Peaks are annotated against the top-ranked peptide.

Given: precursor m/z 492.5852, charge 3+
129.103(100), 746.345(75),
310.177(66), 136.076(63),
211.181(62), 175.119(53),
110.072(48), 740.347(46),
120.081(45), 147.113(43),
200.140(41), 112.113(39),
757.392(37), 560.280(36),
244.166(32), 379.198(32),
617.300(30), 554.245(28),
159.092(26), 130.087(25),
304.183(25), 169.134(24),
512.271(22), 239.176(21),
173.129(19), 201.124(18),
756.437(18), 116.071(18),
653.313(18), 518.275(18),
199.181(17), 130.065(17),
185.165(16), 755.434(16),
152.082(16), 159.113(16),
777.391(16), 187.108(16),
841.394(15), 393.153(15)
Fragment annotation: 147.113: y1+ +K, 310.177: y2+ +Y, 554.245: y4+ +ED, 653.313: y5+ +V, 740.347: y6+ +S, 841.394: y7+ +T, 129.103: y1-H2O+, 130.087: y1-NH3+, 518.275: b4-H2O+, 152.082: a1+, 110.072: immonium H, 136.076: immonium Y
Candidates, best first:
1) [Acetyl]-HKLDVTSVEDYK 75%
Measured neutral mass: 1474.734 Da

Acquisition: The sample under study is from Homo sapiens. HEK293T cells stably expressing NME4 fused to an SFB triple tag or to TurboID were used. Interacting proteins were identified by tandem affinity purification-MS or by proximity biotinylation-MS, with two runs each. Experimental condition: strain: HEK293T; material: cells; treatment: bait: NME4. The proteins had been digested by trypsin. These are HCD spectra acquired on Q Exactive HF.